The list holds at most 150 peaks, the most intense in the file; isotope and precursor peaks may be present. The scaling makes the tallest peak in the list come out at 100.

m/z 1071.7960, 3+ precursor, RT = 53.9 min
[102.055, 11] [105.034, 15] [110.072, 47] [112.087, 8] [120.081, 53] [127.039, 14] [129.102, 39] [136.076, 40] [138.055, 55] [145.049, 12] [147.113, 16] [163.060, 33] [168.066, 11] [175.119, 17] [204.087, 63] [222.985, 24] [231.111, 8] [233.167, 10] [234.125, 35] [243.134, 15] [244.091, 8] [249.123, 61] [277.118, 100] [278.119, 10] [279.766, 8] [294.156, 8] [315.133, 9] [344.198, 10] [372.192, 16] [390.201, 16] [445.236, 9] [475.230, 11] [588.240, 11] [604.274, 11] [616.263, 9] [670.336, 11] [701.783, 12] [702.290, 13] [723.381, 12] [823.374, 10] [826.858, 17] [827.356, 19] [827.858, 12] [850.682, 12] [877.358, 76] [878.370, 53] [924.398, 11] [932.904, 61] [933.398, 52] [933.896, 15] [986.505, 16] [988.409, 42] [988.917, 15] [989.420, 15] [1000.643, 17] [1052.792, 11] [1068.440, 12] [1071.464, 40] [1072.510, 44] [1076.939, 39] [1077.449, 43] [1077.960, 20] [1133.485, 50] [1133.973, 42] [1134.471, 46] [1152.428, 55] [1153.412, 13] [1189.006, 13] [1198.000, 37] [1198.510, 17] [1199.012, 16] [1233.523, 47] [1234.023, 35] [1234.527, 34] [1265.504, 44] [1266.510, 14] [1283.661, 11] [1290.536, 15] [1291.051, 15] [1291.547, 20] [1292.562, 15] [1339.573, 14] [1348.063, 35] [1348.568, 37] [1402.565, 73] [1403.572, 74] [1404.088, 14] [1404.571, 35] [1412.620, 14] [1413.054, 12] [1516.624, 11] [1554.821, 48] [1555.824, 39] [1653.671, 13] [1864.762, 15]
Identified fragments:
  175.119 y_1
  475.230 y_4
  604.274 y_5
  877.358 y_8
  1152.428 y_10
  1265.504 y_11
  1402.565 y_12
  701.783 y_12^2+
  826.858 y_14^2+
  1864.762 y_16
  932.904 y_16^2+
  1076.939 y_18^2+
  1133.485 y_19^2+
  1198.000 y_20^2+
  1233.523 y_21^2+
  1290.536 y_22^2+
  277.118 b_2
  390.201 b_3
  924.398 y_16-NH3^2+
  988.409 y_17-NH3^2+
  1068.440 y_18-NH3^2+
  1189.006 y_20-H2O^2+
  1403.572 y_24-NH3^2+
  372.192 b_3-H2O
  616.263 b_5-NH3
  102.055 a_1
  249.123 a_2
  1071.464 precursor^3+
  243.134 int LE
  244.091 int EN
  110.072 imm(H)
  112.087 imm(R-NH3)
  120.081 imm(F)
  278.119 b_2 isotope
  702.290 y_12^2+ isotope
  827.356 y_14^2+ isotope
  827.858 y_14^2+ 2nd isotope
  933.398 y_16^2+ isotope
  933.896 y_16^2+ 2nd isotope
  988.917 y_17-NH3^2+ isotope
  989.420 y_17-NH3^2+ 2nd isotope
  1077.449 y_18^2+ isotope
  1077.960 y_18^2+ 2nd isotope
  1198.510 y_20^2+ isotope
  1199.012 y_20^2+ 2nd isotope
  1234.023 y_21^2+ isotope
  1234.527 y_21^2+ 2nd isotope
  1266.510 y_11 isotope
Possible identities: {"EFLENNAELC(cam)QPDHIHIC(cam)DGSEEENGR as its M+1 isotope": 0.80, "EFLEN(deam)NAELC(cam)QPDHIHIC(cam)DGSEEENGR": 0.10}
Either deamidation, or the instrument picked a heavier isotope.
Neutral mass: 3212.366 Da (M+1 peak)

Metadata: The material is from Homo sapiens. Sample details: material: liver tissue; method: LC-MS/MS, Q Exactive HF. Digestion: trypsin. Fragmentation used: HCD.